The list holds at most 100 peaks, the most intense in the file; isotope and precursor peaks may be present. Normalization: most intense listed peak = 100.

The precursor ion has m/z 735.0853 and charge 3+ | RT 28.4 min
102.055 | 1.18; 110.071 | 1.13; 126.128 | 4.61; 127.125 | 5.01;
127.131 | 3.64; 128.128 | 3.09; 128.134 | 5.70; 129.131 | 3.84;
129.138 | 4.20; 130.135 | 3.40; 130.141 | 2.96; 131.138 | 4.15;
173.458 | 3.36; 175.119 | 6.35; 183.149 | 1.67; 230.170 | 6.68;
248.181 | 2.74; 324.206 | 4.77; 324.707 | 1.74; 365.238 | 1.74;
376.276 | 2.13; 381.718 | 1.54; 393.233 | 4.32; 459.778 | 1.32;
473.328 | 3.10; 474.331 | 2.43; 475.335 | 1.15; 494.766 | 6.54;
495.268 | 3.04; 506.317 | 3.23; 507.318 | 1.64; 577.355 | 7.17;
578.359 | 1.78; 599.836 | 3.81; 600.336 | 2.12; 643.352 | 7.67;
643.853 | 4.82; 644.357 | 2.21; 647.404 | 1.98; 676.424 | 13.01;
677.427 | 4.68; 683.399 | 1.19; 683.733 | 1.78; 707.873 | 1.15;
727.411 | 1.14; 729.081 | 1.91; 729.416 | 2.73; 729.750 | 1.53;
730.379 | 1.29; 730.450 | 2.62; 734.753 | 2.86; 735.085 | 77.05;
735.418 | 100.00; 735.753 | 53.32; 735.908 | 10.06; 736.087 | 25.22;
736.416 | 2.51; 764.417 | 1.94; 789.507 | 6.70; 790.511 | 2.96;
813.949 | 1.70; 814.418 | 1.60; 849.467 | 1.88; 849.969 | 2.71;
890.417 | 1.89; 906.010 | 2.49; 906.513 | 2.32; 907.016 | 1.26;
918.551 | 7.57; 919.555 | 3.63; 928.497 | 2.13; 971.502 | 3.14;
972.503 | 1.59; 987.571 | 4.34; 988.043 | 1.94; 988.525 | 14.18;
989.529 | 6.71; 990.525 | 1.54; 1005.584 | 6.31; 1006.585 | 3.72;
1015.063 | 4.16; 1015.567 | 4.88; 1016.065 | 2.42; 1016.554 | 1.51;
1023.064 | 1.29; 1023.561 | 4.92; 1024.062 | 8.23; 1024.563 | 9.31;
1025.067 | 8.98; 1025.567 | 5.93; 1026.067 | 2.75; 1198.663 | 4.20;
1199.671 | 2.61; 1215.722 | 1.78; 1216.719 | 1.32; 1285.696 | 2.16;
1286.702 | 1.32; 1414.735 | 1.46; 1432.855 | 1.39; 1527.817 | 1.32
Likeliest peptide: [TMT6plex]-YLAVLESPIPEDK[TMT6plex]DR - almost certain, 99%
Modifications: a TMT 6/10/11-plex tag on the N-terminus and a TMT 6/10/11-plex tag on K13 | Chemical formula: C94[13C]8H165N21[15N]2O30 | Theoretical neutral mass: 2202.2302 Da | Precursor error: +1.8 ppm | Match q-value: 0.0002 | Protein match: EF-hand domain-containing protein 1 (EFHC1, Q5JVL4) | Species: Homo sapiens | Measured neutral mass: 2202.234 Da
Fragment annotation:
- 175.119: y1
- 647.404: y3
- 324.206: y3^2
- 381.718: y4^2
- 988.525: y6
- 494.766: y6^2
- 1198.663: y8
- 599.836: y8^2
- 1285.696: y9
- 643.352: y9^2
- 1414.735: y10
- 707.873: y10^2
- 1527.817: y11
- 764.417: y11^2
- 813.949: y12^2
- 849.467: y13^2
- 906.010: y14^2
- 393.233: b1
- 506.317: b2
- 577.355: b3
- 676.424: b4
- 789.507: b5
- 918.551: b6
- 1005.584: b7
- 1215.722: b9
- 1015.063: b14^2
- 971.502: y6-17
- 987.571: b7-18
- 365.238: a1
- 729.081: parent-18^3
- 735.085: parent^3
- 814.418: internal PEDK[TMT6plex]D
- 102.055: imm E
- 230.170: tag ion
- 126.128: reporter
- 127.125: reporter
- 127.131: reporter
- 128.128: reporter
- 128.134: reporter
- 129.131: reporter
- 129.138: reporter
- 130.135: reporter
- 130.141: reporter
- 131.138: reporter
- 324.707: y3^2 M+1
- 495.268: y6^2 M+1
- 507.318: b2 M+1
- 578.359: b3 M+1
- 600.336: y8^2 M+1
- 643.853: y9^2 M+1
- 644.357: y9^2 M+2
- 677.427: b4 M+1
- 729.416: parent-18^3 M+1
- 729.750: parent-18^3 M+2
- 735.418: parent^3 M+1
- 735.753: parent^3 M+2
- 736.087: parent^3 M+3
- 790.511: b5 M+1
- 849.969: y13^2 M+1
- 906.513: y14^2 M+1
- 907.016: y14^2 M+2
- 919.555: b6 M+1
- 972.503: y6-17 M+1
- 989.529: y6 M+1
- 990.525: y6 M+2
- 1006.585: b7 M+1
- 1015.567: b14^2 M+1
- 1016.065: b14^2 M+2
- 1199.671: y8 M+1
- 1216.719: b9 M+1
- 1286.702: y9 M+1

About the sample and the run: Sample source (organism): Homo sapiens. Conditions of this sample: material: sperm from semen; clinical group: normal. Protease for the digest: trypsin. Spectra were acquired by HCD fragmentation; the instrument was Orbitrap Fusion.